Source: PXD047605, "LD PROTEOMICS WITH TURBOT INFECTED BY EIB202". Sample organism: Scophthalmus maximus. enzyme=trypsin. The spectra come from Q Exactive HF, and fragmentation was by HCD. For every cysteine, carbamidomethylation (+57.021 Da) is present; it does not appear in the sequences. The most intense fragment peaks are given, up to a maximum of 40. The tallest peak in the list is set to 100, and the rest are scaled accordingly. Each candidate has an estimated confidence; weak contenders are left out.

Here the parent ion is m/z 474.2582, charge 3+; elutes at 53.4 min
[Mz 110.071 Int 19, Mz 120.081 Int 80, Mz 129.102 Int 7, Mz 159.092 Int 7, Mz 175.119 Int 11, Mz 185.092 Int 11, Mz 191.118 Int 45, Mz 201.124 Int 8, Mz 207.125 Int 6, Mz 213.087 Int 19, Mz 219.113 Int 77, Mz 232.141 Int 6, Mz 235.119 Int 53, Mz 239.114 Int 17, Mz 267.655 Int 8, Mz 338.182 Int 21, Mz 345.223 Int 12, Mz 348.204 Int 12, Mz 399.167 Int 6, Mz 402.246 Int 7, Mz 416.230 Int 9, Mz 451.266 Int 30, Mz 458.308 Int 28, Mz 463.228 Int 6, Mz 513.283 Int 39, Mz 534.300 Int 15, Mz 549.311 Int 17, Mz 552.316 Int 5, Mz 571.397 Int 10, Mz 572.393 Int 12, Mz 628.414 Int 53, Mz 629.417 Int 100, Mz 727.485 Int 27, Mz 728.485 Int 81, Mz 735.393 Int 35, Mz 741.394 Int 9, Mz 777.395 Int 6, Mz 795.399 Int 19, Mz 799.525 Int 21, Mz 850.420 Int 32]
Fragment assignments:
- y3+ +HIF, 416.230
- y4+ +P, 513.283
- y6+ +DI, 741.394
- b2+ +HT, 239.114
- b3+ +V, 338.182
- b4+ +L, 451.266
- b5+ +T, 552.316
- b7+ +QD, 795.399
- b5-H2O+, 534.300
- b5-H2O++, 267.655
- b7-H2O+, 777.395
- int. IPH, 348.204
- int. DIPH, 463.228
- Imm-H, 110.071
- Imm-F, 120.081
Sequences that fit:
* HTVLTQDIPHIF (prob. 0.99)
Elemental formula: C66H101N17O18
Matched intensity: 30%
Measured neutral mass: 1419.753 Da
Residues whose order the peaks leave open: H1-T2, H10-F12